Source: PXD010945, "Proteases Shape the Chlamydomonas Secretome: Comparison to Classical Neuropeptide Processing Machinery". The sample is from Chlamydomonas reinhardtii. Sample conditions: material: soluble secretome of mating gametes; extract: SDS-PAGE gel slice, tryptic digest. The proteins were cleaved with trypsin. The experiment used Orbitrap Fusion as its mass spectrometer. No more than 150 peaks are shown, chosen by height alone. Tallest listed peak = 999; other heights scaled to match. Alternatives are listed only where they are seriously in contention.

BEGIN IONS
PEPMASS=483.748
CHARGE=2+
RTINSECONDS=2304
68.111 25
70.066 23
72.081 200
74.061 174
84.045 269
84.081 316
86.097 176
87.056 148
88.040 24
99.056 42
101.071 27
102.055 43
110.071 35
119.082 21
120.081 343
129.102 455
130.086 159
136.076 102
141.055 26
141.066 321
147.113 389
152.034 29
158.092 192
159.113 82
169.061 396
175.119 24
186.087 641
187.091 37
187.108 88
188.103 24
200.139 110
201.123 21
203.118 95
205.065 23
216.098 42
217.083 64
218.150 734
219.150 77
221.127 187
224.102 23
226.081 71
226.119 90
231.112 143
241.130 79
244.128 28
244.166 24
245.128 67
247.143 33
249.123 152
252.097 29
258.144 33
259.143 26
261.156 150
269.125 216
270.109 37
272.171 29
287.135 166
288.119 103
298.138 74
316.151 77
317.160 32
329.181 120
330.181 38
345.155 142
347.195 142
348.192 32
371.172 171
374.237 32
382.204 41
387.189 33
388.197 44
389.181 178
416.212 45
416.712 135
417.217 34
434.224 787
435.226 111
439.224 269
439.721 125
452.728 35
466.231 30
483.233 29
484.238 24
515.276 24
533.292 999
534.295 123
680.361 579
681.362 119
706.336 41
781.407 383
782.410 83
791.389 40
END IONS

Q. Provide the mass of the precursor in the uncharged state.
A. 965.481 Da = 2 × (m/z − 1.00728).

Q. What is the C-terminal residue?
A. Lysine, symbol K.

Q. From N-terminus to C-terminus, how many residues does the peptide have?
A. The peptide is 9 residues long.

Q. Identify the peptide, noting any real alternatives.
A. ANTFVSEAK - 99%

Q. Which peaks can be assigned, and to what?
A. 147.113 [y1], 218.150 [y2], 347.195 [y3], 434.224 [y4], 533.292 [y5], 680.361 [y6], 781.407 [y7], 186.087 [b2], 287.135 [b3], 129.102 [y1-H2O], 130.086 [y1-NH3], 200.139 [y2-H2O], 201.123 [y2-NH3], 329.181 [y3-H2O], 416.212 [y4-H2O], 258.144 [y5-H2O^2], 382.204 [y7-H2O^2], 439.224 [y8-H2O^2], 169.061 [b2-NH3], 269.125 [b3-H2O], 270.109 [b3-NH3], 158.092 [a2], 259.143 [a3], 159.113 [int VS-CO], 187.108 [int VS], 188.103 [int NT-CO], 216.098 [int NT], 217.083 [int SE], 219.150 [int FV-CO], 221.127 [int TF-CO], 231.112 [int TF-H2O], 247.143 [int FV], 249.123 [int TF], 288.119 [int SEA], 298.138 [int VSE-H2O], 316.151 [int VSE], 330.181 [int TFV-H2O], 348.192 [int TFV], 387.189 [int VSEA], 435.226 [int TFVS], 72.081 [V immonium], 74.061 [T immonium], 84.045 [E-H2O immonium], 84.081 [K-NH3 immonium], 87.056 [N immonium], 102.055 [E immonium], 120.081 [F immonium], 187.091 [b2 isotope], 439.721 [y8-H2O^2 isotope], 534.295 [y5 isotope], 681.362 [y6 isotope], 782.410 [y7 isotope]

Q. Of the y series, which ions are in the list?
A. y1, y2, y3, y4, y5, y6 and y7.

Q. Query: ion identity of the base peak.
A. The ion at m/z 533.292 is y5, corresponding to the last 5 residues (VSEAK), charge 1+.